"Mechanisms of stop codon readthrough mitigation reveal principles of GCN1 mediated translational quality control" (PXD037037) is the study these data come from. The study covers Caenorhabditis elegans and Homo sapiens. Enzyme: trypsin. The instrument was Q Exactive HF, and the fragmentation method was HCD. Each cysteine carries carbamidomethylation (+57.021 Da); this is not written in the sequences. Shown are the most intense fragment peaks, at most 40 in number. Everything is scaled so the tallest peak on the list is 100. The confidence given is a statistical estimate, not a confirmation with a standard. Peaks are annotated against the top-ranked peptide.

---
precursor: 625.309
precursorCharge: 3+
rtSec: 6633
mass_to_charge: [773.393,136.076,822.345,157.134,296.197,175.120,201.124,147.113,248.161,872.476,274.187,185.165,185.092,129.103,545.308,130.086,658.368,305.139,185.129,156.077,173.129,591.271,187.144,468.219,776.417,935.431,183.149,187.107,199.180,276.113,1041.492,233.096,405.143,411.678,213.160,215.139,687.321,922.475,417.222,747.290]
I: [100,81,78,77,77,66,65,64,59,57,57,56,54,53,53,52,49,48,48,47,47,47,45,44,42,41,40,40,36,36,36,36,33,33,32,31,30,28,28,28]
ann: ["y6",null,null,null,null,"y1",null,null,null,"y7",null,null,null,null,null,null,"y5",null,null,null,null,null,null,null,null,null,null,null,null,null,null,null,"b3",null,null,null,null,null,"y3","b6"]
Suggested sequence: M(ox)EQINDAALVDQLQNR [0.90]
Chemical formula: C76H128N24O29S; Calculated mass: 1872.9000 Da; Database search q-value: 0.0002; Organism: Caenorhabditis elegans; Precursor neutral mass: 1872.905 Da; Residues whose order the peaks leave open: M1-Q3, I4-D6, A7-L9, Q12-L13, Q14-N15